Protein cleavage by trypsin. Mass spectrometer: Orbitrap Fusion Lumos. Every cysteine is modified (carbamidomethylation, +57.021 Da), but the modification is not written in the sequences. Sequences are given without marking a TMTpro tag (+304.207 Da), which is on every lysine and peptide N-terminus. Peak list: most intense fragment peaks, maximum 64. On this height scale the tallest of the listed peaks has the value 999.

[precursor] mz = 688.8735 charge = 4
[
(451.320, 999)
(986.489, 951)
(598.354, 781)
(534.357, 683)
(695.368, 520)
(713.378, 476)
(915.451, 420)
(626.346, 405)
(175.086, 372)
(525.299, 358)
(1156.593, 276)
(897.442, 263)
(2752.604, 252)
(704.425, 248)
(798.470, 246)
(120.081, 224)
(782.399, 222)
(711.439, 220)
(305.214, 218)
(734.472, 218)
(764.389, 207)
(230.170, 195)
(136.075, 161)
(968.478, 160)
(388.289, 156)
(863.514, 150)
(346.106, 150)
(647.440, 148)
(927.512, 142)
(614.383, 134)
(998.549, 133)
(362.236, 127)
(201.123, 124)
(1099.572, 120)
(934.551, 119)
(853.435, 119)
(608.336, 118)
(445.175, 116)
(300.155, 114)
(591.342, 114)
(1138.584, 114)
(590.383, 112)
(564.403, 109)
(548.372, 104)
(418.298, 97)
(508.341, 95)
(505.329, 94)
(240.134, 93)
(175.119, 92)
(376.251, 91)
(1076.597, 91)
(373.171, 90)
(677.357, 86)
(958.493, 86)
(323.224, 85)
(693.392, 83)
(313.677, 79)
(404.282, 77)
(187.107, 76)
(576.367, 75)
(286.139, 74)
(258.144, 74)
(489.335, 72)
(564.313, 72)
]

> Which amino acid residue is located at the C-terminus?
Residue: lysine (K).

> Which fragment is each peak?
m/z 451.320: y1
m/z 986.489: b6
m/z 598.354: y2
m/z 534.357: y2-CH4SO
m/z 695.368: b4-H2O
m/z 713.378: b4
m/z 915.451: b5
m/z 626.346: b3
m/z 525.299: b2
m/z 1156.593: b8
m/z 897.442: b5-H2O
m/z 798.470: y4
m/z 711.439: y3
m/z 305.214: tag ion
m/z 734.472: y4-CH4SO
m/z 136.075: Y immonium
m/z 968.478: b6-H2O
m/z 863.514: y5-CH4SO
m/z 647.440: y3-CH4SO
m/z 927.512: y5
m/z 998.549: y6
m/z 362.236: b1
m/z 201.123: int(LS)
m/z 1099.572: b7
m/z 934.551: y6-CH4SO
m/z 608.336: b3-H2O
m/z 300.155: int(ADL)
m/z 1138.584: b8-H2O
m/z 240.134: int(GLS-H2O)
m/z 373.171: int(SVAD)
m/z 958.493: a6
m/z 187.107: int(SV)
m/z 286.139: int(VAD)
m/z 258.144: int(GLS)

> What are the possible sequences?
GYTSW(ox)AIGLSVADLAESIM(ox)K
Confidence in the match: 90%

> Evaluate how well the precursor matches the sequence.
The deviation from the calculated m/z of 688.8735 is 0.0 ppm.

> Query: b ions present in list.
b1, b2, b3, b4, b5, b6, b7 and b8.

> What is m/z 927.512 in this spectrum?
The ion y5 accounts for m/z 927.512: the last 5 residues (ESIMK), charge 1+.